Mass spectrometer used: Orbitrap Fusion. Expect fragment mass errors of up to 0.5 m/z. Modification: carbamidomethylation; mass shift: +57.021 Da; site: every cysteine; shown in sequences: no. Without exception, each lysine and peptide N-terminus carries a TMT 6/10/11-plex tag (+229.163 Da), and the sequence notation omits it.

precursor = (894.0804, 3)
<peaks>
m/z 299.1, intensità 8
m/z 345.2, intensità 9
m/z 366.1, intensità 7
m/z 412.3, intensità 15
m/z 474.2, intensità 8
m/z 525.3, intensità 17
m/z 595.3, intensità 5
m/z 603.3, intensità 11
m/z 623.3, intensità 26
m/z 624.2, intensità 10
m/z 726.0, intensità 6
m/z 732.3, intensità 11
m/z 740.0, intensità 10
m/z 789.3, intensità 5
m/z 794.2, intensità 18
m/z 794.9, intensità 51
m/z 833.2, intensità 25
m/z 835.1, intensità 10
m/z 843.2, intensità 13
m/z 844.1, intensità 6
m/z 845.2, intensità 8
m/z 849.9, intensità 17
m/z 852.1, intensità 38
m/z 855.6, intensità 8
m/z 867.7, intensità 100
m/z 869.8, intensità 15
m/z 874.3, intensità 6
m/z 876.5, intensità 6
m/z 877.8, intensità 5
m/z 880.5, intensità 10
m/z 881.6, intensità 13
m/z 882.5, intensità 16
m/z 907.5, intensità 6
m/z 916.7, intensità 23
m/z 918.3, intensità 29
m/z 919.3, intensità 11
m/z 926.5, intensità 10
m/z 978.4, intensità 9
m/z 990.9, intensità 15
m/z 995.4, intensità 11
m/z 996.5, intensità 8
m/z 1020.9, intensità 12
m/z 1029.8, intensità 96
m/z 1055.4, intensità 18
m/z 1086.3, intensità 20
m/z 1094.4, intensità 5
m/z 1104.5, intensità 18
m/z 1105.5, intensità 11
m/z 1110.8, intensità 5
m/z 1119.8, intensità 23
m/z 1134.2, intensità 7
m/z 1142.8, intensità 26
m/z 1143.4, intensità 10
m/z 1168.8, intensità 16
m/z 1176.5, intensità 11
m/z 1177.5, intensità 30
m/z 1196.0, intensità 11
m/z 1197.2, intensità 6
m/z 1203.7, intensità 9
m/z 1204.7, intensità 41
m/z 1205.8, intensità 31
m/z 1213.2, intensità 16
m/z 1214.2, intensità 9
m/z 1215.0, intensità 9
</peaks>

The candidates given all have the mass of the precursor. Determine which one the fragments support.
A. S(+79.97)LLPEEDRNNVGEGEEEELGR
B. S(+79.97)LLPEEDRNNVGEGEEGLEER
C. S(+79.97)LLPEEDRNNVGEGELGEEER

Candidate A. Ion types: b and y; matched: 19 for A, 16 for B and 15 for C.

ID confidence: 0.99
Fragment assignments: 1029.8 [y18²⁺], 1204.7 [b20-H3PO4²⁺], 852.1 [y15²⁺], 918.3 [y8], 1142.8 [y20²⁺], 623.3 [b3], 833.2 [b13-H3PO4²⁺], 916.7 [y16²⁺], 1119.8 [b18-H3PO4²⁺], 1104.5 [y10], 794.2 [y14²⁺], 525.3 [b3-H3PO4], 1168.8 [b18²⁺], 412.3 [b2-H3PO4], 732.3 [y6], 1105.5 [y10 13C], 603.3 [y5], 995.4 [b7-H3PO4], 919.3 [y8 13C], 880.5 [b6-H3PO4], 624.2 [b3 13C], 1203.7 [y11], 978.4 [b6], 345.2 [y3], 996.5 [b7-H3PO4 13C], 474.2 [y4], 907.5 [y16-H2O²⁺], 789.3 [b11²⁺], 595.3 [a3]